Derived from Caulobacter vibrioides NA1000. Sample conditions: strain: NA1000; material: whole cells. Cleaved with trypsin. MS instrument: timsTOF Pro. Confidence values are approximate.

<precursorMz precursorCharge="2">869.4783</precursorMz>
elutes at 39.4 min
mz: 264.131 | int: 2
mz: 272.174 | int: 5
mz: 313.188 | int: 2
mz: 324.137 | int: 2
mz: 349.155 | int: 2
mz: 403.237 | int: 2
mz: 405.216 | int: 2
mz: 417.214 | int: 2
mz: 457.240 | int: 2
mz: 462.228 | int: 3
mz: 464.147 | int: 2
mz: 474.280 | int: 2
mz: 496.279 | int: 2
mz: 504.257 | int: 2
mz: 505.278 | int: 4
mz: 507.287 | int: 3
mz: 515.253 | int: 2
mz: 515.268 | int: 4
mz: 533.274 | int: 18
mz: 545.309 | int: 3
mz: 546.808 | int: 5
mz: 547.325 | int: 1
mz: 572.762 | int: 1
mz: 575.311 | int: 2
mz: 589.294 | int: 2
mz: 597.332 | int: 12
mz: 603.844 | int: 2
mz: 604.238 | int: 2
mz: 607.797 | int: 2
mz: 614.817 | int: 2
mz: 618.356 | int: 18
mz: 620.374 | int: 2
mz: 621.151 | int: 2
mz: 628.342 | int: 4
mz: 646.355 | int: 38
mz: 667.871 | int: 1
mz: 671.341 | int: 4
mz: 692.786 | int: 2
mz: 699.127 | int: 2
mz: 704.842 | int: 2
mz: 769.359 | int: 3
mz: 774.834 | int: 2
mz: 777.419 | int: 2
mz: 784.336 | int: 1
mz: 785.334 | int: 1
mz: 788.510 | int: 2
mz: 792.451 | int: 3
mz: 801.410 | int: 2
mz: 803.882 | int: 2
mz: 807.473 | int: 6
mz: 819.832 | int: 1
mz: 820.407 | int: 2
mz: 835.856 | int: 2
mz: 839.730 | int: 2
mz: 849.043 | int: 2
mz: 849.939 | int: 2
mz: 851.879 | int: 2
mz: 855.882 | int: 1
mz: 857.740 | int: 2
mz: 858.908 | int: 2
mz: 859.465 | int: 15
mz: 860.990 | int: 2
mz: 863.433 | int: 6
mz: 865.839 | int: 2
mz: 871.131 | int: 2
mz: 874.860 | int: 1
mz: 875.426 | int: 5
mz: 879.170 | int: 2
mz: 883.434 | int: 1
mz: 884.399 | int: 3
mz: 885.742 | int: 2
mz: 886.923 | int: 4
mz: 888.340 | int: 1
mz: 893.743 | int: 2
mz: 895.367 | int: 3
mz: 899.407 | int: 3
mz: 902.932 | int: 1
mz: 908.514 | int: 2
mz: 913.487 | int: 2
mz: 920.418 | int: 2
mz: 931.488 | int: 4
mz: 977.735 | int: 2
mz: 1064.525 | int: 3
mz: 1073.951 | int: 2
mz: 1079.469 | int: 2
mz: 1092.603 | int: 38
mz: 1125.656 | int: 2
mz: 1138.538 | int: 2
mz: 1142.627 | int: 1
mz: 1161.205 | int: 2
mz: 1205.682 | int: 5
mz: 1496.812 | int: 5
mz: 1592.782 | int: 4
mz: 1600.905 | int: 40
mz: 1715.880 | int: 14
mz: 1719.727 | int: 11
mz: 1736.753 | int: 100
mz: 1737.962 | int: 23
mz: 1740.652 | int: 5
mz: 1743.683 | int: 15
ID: IAGYGALPSTPLPEVPR, 0.99
Modified residues: none
Elemental formula: C80H128N20O23
Theoretical neutral mass: 1736.9461 Da
Error: -2.3 ppm
Backbone bonds with an ion: 10 of 16
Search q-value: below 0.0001
Species: Caulobacter vibrioides
Residues whose order the peaks leave open: I1-A2, P8-S9, P11-L12, P13-V15, P16-R17
Peak identities: [(272.17, "y2"), (405.22, "b4"), (462.23, "b5"), (496.28, "internal-PSTPL"), (505.28, "a6"), (515.27, "b6-H2O"), (533.27, "b6"), (546.81, "y10++"), (597.33, "y5"), (628.34, "b7-H2O"), (646.36, "b7"), (777.42, "y15++"), (807.47, "y7"), (908.51, "y8"), (913.49, "b10-H2O"), (931.49, "b10"), (1092.60, "y10"), (1205.68, "y11"), (1496.81, "y14"), (1737.96, "precursor")]